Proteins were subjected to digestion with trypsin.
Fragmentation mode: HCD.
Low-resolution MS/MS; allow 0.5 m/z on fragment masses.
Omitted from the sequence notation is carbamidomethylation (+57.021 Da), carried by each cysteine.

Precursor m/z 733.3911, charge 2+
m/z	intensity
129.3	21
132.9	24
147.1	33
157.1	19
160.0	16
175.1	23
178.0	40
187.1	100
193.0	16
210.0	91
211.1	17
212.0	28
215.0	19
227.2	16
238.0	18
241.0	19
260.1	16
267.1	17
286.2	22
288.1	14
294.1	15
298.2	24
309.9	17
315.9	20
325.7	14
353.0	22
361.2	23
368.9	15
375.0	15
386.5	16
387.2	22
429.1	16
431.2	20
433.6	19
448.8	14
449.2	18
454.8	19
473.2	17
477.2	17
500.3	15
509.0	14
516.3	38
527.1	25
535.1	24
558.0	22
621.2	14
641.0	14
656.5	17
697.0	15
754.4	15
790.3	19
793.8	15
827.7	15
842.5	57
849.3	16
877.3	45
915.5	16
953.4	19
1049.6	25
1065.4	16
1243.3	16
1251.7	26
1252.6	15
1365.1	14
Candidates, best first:
1. TLTTTASSQDVTLK	0.99
Modified residues: none
Molecular formula: C61H108N16O25
Calculated mass: 1464.7672 Da
Mass error: +0.3 ppm
Share of listed intensity explained: 30%
Bond coverage: 8 of 13
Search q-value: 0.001
Cleavage: one end was not made by the enzyme
Order not shown by the fragments: T1-L2, T5-A6, S8-V11
Matched peaks: y1 at 147.1; a2 at 187.1; b2 at 215.0; y2 at 260.1; a3 at 288.1; b3-H2O at 298.2; b3 at 315.9; y3 at 361.2; b5-H2O at 500.3; y10-H2O++ at 516.3; y7 at 790.3; y8 at 877.3; y10 at 1049.6; y12 at 1251.7; y12 isotope at 1252.6